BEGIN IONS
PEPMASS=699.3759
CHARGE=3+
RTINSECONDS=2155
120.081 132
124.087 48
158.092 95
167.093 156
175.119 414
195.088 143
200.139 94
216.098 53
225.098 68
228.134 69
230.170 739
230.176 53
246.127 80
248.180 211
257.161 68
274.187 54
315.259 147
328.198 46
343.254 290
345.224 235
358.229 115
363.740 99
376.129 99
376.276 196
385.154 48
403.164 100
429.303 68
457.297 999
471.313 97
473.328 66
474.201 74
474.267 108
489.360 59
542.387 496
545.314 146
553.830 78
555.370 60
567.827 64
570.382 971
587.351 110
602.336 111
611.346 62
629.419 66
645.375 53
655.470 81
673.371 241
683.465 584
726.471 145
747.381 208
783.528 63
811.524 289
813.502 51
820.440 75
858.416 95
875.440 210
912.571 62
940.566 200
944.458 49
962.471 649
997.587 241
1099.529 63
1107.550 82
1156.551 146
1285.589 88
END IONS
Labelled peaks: 175.12 [y1], 274.19 [y2], 345.22 [y3], 474.27 [y4], 587.35 [y5], 747.38 [y6], 875.44 [y7], 962.47 [y8], 1099.53 [y9], 1156.55 [y10], 1285.59 [y11], 343.25 [b1], 457.30 [b2], 570.38 [b3], 683.47 [b4], 811.52 [b5], 940.57 [b6], 997.59 [b7], 567.83 [b8 2+], 611.35 [b9 2+], 158.09 [y1-NH3], 257.16 [y2-NH3], 328.20 [y3-NH3], 858.42 [y7-NH3], 944.46 [y8-H2O], 602.34 [b9-H2O 2+], 315.26 [a1], 429.30 [a2], 542.39 [a3], 655.47 [a4], 783.53 [a5], 912.57 [a6], 167.09 [internal-GH-CO], 195.09 [internal-GH], 200.14 [internal-NI-CO], 216.10 [internal-SQ], 225.10 [internal-HS], 228.13 [internal-NI], 376.13 [internal-SQC(cam)], 385.15 [internal-C(cam)LE-H2O], 403.16 [internal-C(cam)LE], 474.20 [internal-C(cam)LEA], 230.17 [intact tag]
Best match: (tmt)-LNILQEGHSQC(cam)LEAVR (99%)
Calculated mass: 2095.1047 Da | Explained intensity: 81% | Bond coverage: 15 of 15 | Protein: Ankyrin repeat domain-containing protein 54 (Ankrd54, Q566C8) | Precursor neutral mass: 2095.106 Da

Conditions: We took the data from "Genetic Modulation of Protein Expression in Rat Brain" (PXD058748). The sample analysed here came from Rattus norvegicus. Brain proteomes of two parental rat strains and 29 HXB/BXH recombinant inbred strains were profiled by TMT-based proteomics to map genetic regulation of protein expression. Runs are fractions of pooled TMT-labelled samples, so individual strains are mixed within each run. Sample details: material: whole brain. The enzyme used for digestion was trypsin. Acquisition details: instrument Orbitrap Fusion, fragmentation HCD.